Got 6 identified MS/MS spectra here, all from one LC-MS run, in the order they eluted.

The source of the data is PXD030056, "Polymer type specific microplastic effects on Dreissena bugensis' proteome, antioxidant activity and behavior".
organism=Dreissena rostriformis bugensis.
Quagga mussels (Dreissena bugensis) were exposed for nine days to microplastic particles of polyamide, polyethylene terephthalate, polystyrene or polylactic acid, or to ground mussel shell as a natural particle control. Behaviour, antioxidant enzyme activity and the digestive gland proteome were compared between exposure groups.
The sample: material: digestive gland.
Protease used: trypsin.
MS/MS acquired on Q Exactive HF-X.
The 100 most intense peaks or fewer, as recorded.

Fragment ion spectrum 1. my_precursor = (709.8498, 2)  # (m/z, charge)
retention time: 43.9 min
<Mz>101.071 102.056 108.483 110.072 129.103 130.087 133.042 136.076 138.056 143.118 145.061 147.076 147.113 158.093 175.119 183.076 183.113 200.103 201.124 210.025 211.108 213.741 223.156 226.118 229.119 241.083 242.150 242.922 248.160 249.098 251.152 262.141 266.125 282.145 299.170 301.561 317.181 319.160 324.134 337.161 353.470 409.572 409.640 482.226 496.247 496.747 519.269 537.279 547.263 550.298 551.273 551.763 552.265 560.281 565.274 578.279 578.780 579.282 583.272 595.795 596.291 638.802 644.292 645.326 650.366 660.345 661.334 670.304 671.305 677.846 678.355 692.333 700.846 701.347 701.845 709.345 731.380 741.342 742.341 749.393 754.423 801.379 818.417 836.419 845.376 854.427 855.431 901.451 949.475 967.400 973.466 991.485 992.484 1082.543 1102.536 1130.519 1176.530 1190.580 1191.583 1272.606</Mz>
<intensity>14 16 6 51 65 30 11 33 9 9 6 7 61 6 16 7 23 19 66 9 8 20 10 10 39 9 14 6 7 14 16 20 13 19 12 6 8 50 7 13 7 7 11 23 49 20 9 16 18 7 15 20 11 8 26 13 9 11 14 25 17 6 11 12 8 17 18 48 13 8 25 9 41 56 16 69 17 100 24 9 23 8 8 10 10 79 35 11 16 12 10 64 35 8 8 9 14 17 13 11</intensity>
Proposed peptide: EVAQHLASTYGDK
Est. probability: 0.99
Modifications: none | Calculated mass: 1417.6838 Da | Observed mass: 1417.685 Da
Identified fragments: 101.071 (Q immonium), 102.056 (a1), 110.072 (H immonium), 129.103 (y1-H2O), 130.087 (y1-NH3), 136.076 (Y immonium), 147.113 (y1), 200.103 (int(AQ)), 201.124 (a2), 211.108 (b2-H2O), 223.156 (int(HL-CO)), 229.119 (b2), 251.152 (int(HL)), 262.141 (y2), 266.125 (int(QH)), 282.145 (b3-H2O), 299.170 (int(VAQ)), 319.160 (y3), 337.161 (int(AQH)), 482.226 (y4), 496.247 (y9++), 496.747 (y9++ isotope), 537.279 (a5), 547.263 (b5-H2O), 551.273 (y10-H2O++), 551.763 (y10-NH3++), 552.265 (y10-NH3++ isotope), 560.281 (y10++), 565.274 (b5), 583.272 (y5), 595.795 (y11++), 596.291 (y11++ isotope), 645.326 (y12++), 650.366 (a6), 660.345 (b6-H2O), 661.334 (b6-NH3), 670.304 (y6), 671.305 (y6 isotope), 678.355 (b6), 700.846 (precursor-H2O++), 701.347 (precursor-H2O++ isotope), 701.845 (precursor-H2O++ 2nd isotope), 731.380 (b7-H2O), 741.342 (y7), 742.341 (y7 isotope), 749.393 (b7), 818.417 (b8-H2O), 836.419 (b8), 854.427 (y8), 855.431 (y8 isotope), 973.466 (y9-H2O), 991.485 (y9), 992.484 (y9 isotope), 1190.580 (y11), 1191.583 (y11 isotope)

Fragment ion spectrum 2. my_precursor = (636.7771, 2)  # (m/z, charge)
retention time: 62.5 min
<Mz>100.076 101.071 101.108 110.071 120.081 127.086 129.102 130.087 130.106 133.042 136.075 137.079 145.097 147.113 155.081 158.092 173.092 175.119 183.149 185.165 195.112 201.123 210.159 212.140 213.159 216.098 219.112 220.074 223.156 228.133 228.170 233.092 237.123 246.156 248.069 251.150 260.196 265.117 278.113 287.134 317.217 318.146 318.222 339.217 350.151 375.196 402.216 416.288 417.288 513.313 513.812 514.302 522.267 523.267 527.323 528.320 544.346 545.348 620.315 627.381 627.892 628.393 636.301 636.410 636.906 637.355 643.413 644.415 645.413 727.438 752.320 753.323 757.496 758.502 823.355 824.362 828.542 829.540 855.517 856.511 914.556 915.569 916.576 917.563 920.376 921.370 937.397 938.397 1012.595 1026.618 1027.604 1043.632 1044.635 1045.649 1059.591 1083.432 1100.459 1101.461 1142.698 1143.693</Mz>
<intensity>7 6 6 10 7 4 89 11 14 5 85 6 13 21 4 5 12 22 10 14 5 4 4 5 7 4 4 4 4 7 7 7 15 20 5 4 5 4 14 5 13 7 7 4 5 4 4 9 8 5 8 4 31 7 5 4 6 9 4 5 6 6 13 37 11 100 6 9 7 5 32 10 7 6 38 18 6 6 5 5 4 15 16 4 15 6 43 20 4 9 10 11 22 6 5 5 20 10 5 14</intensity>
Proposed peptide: ATYNADDFEAR
Est. probability: 0.99
Modifications: none | Calculated mass: 1271.5418 Da | Observed mass: 1271.540 Da
Identified fragments: 120.081 (F immonium), 136.075 (Y immonium), 137.079 (Y immonium isotope), 145.097 (a2), 155.081 (b2-H2O), 158.092 (y1-NH3), 173.092 (b2), 175.119 (y1), 246.156 (y2), 318.146 (b3-H2O), 375.196 (y3), 522.267 (y4), 523.267 (y4 isotope), 752.320 (y6), 753.323 (y6 isotope), 823.355 (y7), 824.362 (y7 isotope), 920.376 (y8-NH3), 937.397 (y8), 938.397 (y8 isotope), 1083.432 (y9-NH3), 1100.459 (y9), 1101.461 (y9 isotope)
Further peaks fit a co-eluting peptide: KVQSALVQVGLK/2 at m/z 635.40, with 147.113 (y1), 228.170 (b2), 260.196 (y2), 317.217 (y3), 416.288 (y4), 544.346 (y5), 627.381 (b6), 643.413 (y6)

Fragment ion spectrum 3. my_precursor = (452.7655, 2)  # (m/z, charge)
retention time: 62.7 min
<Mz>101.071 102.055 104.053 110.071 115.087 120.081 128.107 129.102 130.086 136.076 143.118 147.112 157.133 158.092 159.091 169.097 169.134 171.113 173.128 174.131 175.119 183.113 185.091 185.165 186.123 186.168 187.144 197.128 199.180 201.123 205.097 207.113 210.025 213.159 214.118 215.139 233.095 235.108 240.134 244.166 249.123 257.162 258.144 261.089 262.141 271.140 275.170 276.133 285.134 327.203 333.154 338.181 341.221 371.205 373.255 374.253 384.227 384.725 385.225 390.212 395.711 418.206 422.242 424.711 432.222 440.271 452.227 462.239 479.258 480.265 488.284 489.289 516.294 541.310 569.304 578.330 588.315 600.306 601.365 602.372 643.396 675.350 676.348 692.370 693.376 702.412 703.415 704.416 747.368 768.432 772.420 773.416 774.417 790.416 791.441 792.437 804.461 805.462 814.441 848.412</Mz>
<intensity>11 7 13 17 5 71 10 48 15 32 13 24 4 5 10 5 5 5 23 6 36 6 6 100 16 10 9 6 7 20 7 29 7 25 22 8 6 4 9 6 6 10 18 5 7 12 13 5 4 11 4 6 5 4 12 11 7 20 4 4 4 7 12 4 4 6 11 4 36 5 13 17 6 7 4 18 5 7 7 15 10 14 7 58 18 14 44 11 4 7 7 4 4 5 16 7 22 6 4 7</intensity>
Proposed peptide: LVNVGFQK
Est. probability: 0.99
Modifications: none | Calculated mass: 903.5178 Da | Observed mass: 903.516 Da
Identified fragments: 101.071 (Q immonium), 120.081 (F immonium), 129.102 (y1-H2O), 130.086 (y1-NH3), 147.112 (y1), 185.165 (a2), 186.168 (a2 isotope), 213.159 (b2), 240.134 (y4++), 257.162 (y2-H2O), 258.144 (y2-NH3), 271.140 (int(NVG)), 275.170 (y2), 327.203 (b3), 333.154 (int(GFQ)), 338.181 (y6-NH3++), 418.206 (int(NVGF)), 422.242 (y3), 432.222 (int(VGFQ)), 462.239 (y4-NH3), 479.258 (y4), 480.265 (y4 isotope), 578.330 (y5), 675.350 (y6-NH3), 676.348 (y6-NH3 isotope), 692.370 (y6), 693.376 (y6 isotope), 774.417 (y7-NH3), 791.441 (y7)

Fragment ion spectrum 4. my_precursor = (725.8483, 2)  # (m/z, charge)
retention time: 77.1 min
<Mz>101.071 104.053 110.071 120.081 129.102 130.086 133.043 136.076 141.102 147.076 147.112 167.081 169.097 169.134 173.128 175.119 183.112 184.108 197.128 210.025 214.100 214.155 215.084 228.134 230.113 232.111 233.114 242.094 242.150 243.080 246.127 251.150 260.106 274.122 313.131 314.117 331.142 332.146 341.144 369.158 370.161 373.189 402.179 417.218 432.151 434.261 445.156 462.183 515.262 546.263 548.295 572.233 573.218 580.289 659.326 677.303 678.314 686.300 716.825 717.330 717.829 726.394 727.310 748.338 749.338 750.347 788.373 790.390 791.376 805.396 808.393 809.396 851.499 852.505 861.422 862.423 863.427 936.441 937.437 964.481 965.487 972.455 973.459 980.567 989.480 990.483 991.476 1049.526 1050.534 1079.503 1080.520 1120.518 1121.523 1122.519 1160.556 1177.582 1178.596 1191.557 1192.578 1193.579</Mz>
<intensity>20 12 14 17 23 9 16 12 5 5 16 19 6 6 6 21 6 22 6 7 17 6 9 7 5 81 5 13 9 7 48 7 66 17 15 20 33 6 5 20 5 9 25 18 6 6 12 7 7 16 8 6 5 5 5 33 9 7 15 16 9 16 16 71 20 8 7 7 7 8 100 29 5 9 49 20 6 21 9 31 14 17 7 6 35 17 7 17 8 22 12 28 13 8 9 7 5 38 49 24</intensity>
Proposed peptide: C(cam)LQLMQENSSLK
Est. probability: 0.90
Modifications: carbamidomethylation on C1 | Calculated mass: 1449.6956 Da | Observed mass: 1449.682 Da
Identified fragments: 101.071 (Q immonium), 104.053 (M immonium), 129.102 (y1-H2O), 130.086 (y1-NH3), 133.043 (a1), 147.112 (y1), 246.127 (a2), 274.122 (b2), 402.179 (b3), 434.261 (y4), 515.262 (b4), 548.295 (y5), 580.289 (y10-H2O++), 659.326 (y6-H2O), 788.373 (y7-NH3), 805.396 (y7), 936.441 (y8), 937.437 (y8 isotope), 1049.526 (y9), 1050.534 (y9 isotope), 1160.556 (y10-NH3), 1177.582 (y10)

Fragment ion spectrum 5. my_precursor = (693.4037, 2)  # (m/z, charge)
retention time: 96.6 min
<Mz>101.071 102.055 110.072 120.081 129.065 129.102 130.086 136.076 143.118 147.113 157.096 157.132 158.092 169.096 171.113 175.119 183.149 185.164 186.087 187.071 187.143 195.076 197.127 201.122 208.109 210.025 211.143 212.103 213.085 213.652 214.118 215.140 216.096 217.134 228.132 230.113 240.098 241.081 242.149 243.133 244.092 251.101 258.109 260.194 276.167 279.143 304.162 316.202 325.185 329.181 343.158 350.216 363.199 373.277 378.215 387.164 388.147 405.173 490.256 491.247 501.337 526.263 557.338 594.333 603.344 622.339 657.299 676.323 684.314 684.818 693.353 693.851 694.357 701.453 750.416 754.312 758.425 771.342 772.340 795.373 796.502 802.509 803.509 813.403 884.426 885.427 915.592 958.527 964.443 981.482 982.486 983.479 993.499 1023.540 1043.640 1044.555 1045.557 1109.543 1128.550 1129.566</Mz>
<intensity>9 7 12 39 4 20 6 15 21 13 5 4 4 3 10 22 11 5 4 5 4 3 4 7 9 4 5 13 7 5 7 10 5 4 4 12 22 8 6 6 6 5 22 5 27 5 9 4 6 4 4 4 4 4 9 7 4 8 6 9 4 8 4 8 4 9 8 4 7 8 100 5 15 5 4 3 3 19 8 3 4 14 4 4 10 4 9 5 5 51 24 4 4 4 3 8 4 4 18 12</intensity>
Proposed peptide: VGGEQLTSIQLIK
Est. probability: 0.90
Modifications: none | Calculated mass: 1384.7926 Da | Observed mass: 1384.793 Da
Identified fragments: 101.071 (Q immonium), 102.055 (E immonium), 129.102 (a2), 130.086 (y1-NH3), 147.113 (y1), 157.096 (b2), 214.118 (b3), 260.194 (y2), 343.158 (b4), 373.277 (y3), 501.337 (y4), 701.453 (y6), 802.509 (y7), 803.509 (y7 isotope), 915.592 (y8), 1043.640 (y9)
Further peaks fit a co-eluting peptide: QEFPLNMYTSR/2 at m/z 693.33, with 175.119 (y1), 258.109 (b2), 363.199 (y3), 405.173 (b3), 526.263 (y4), 657.299 (y5), 771.342 (y6), 884.426 (y7), 981.482 (y8), 1128.550 (y9)

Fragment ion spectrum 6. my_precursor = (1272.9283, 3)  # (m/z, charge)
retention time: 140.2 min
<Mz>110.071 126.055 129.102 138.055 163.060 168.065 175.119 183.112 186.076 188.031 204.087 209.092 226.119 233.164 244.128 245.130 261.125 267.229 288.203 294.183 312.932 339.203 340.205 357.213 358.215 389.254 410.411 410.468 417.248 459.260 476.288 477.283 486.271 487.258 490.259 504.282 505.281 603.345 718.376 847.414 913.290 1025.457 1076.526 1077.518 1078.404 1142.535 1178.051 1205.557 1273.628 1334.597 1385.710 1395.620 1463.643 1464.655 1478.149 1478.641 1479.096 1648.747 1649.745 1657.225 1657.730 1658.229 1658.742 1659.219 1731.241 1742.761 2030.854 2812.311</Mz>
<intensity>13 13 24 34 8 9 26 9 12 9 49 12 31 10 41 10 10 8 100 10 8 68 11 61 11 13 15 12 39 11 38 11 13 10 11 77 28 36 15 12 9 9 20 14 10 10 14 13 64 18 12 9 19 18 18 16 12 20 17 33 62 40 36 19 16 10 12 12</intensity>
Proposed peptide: DKLFPYVTENIESHLTSTYDEEETQEDISDLR
Est. probability: 0.90
Modifications: none | Calculated mass: 3815.7538 Da | Observed mass: 3815.763 Da
Identified fragments: 110.071 (H immonium), 175.119 (y1), 226.119 (b2-H2O), 244.128 (b2), 245.130 (int(FP)), 261.125 (int(PY)), 288.203 (y2), 339.203 (b3-H2O), 340.205 (b3-H2O isotope), 357.213 (b3), 358.215 (b3 isotope), 389.254 (int(KLF)), 476.288 (a4), 486.271 (b4-H2O), 487.258 (b4-NH3), 490.259 (y4), 504.282 (b4), 505.281 (b4 isotope), 603.345 (y5), 718.376 (y6), 847.414 (y7), 1076.526 (y9), 1205.557 (y10), 1334.597 (y11), 1463.643 (y12), 1464.655 (y12 isotope), 1648.747 (y28-NH3++), 1657.225 (y28++), 1657.730 (y28++ isotope), 1658.229 (y28++ 2nd isotope), 1658.742 (y28++ 3rd isotope), 2030.854 (y17)